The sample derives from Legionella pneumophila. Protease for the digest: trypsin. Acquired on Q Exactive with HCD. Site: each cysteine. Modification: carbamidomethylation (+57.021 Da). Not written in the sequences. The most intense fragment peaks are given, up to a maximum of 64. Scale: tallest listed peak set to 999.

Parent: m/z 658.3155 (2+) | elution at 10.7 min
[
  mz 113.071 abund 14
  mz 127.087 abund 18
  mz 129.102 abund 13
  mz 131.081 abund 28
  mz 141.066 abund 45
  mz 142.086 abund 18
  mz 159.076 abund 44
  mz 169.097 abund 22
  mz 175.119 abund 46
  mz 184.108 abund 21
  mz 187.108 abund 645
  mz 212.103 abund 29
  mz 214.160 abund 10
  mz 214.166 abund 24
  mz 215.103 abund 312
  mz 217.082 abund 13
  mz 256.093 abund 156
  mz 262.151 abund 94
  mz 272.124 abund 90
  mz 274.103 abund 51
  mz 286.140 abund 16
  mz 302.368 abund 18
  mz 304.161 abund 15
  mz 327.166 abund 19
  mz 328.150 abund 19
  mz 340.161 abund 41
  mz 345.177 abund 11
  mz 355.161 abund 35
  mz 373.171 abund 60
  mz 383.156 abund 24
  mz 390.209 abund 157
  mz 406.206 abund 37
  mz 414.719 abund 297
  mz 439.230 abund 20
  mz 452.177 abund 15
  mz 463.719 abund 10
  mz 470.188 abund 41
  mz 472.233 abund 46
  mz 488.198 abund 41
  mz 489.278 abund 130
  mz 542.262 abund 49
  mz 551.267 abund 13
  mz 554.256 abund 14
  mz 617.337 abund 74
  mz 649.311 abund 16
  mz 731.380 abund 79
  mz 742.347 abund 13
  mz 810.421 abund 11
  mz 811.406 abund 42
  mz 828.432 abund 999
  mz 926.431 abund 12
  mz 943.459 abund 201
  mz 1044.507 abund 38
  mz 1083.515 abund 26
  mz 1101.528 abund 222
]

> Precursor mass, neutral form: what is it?
That works out to 1314.616 Da: (m/z − 1.00728) × 2.

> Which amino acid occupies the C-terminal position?
Arginine, R.

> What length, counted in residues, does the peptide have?
The peptide is 12 residues long.

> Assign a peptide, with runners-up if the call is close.
DVGTDPNQVQSR
Assignment confidence: near certain

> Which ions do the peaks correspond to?
ion	m/z
y1	175.119
y2	262.151
y3	390.209
y4	489.278
y5	617.337
y6	731.380
y7	828.432
y7++	414.719
y8	943.459
y8++	472.233
y9	1044.507
y10	1101.528
y10++	551.267
b2	215.103
b3	272.124
b4	373.171
b5	488.198
y7-H2O	810.421
y7-NH3	811.406
y7-NH3++	406.206
y8-NH3++	463.719
y10-H2O	1083.515
y10-H2O++	542.262
b4-H2O	355.161
b5-H2O	470.188
a2	187.108
a4	345.177
parent-H2O++	649.311
int GT-CO	131.081
int GT-H2O	141.066
int GT	159.076
int PN-CO	184.108
int PN	212.103
int TD	217.082
int GTD-H2O	256.093
int GTD	274.103
int PNQ	340.161
int PNQV	439.230